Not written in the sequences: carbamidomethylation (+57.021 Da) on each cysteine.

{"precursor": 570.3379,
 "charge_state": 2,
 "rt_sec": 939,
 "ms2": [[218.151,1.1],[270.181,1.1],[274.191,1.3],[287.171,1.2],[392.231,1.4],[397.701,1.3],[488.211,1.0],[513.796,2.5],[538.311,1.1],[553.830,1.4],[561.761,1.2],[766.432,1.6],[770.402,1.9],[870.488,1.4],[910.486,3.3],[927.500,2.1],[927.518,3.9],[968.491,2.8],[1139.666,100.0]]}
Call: IVGSPLAGNRR
Match confidence: 90%
Elemental formula: C48H86N18O14
Matched intensity: 88%
Bonds covered: 4 of 10
Protein: 3-deoxy-manno-octulosonate cytidylyltransferase (kdsB, Q57FX6)
Position in protein: 149-159
Protein's organism: Brucella abortus
Precursor neutral mass: 1138.661 Da
Residues the ladder does not order: P5-R11
Fragment assignments:
  1139.666 precursor
  927.518 y9
  910.486 y9-17
  513.796 y10^2
  766.432 y7-17
  392.231 y7^2
  870.488 y8
  270.181 b3

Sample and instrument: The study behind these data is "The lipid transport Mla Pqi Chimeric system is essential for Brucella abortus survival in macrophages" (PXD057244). In terms of species, the sample is from Brucella abortus. Experimental condition: material: cell lysate; extract: Strep-tag affinity pull-down of MpcA (MagStrep XT beads). Protein cleavage by trypsin. Instrument of acquisition: timsTOF Pro.